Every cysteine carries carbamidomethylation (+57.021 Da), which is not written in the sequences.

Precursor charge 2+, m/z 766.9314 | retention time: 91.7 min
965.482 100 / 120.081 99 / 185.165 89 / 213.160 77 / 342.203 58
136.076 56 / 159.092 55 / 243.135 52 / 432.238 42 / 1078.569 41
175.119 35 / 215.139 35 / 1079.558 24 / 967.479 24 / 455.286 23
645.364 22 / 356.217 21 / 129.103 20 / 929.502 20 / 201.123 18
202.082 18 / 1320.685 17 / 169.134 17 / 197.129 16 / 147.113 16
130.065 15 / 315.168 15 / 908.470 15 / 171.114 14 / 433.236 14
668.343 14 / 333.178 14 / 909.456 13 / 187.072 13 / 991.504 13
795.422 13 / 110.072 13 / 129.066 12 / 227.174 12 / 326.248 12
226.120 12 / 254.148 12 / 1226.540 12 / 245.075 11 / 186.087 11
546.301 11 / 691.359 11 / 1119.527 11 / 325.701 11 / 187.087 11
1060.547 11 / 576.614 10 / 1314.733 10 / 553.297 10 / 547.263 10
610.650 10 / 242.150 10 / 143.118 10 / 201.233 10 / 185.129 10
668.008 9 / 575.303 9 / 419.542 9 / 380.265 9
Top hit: VLELLGTFIDWAR (99%)
Modified residues: none
Calculated monoisotopic mass: 1531.8399 Da
Precursor mass error: +5.5 ppm
Intensity explained: 56%
Cleavages seen: 8 of 12
Annotated peaks: y1 = 175.12; y3 = 432.24; y4 = 547.26; y7 = 908.47; y8 = 965.48; y9 = 1078.57; y11 = 1320.69; b2 = 213.16; b3 = 342.20; b4 = 455.29; y9-H2O = 1060.55; a2 = 185.17; internal LG-CO = 143.12; internal LG = 171.11; internal LE-CO = 215.14; internal LL = 227.17; internal LE = 243.14; internal LEL = 356.22; imm(F) = 120.08; imm(W) = 159.09

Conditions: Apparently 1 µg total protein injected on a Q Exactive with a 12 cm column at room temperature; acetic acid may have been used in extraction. Proteolytic enzyme: trypsin. Precursor fragmentation: HCD.